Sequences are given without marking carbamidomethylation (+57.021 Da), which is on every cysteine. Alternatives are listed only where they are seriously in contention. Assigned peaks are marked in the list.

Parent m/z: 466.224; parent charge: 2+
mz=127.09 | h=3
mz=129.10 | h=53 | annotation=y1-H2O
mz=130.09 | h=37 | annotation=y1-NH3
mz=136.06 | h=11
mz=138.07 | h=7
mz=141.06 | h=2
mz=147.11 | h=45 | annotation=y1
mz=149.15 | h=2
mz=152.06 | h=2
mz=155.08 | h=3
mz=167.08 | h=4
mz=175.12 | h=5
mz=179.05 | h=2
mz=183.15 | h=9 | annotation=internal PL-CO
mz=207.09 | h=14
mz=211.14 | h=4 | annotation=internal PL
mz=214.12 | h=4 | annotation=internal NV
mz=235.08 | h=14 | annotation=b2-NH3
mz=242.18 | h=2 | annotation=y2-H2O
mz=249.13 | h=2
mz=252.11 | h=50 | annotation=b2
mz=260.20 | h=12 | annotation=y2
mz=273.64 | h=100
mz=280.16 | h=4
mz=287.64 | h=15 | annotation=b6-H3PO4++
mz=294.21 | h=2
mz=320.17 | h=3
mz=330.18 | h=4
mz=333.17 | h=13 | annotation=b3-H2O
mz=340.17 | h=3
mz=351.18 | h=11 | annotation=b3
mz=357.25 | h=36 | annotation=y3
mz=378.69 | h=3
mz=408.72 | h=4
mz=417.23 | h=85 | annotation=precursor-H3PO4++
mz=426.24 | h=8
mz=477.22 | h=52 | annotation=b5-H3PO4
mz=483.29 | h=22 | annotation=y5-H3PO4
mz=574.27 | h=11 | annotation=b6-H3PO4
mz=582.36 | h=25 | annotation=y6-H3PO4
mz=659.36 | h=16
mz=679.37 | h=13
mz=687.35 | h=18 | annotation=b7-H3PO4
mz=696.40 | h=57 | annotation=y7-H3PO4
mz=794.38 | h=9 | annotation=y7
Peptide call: HNVGS(ph)PLK
P(correct): 99%
Theoretical neutral mass: 930.4324 Da
Share of listed intensity explained: 73%
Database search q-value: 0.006
Precursor neutral mass: 930.433 Da
Peptide ends: one end was not made by the enzyme

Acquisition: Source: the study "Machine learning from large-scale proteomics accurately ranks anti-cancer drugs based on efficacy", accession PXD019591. Source species: Homo sapiens. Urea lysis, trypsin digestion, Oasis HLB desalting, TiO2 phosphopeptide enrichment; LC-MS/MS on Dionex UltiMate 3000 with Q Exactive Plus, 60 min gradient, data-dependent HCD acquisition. Experimental condition: material: cancer cell line. The proteins had been digested by trypsin. Instrument | Q Exactive Plus.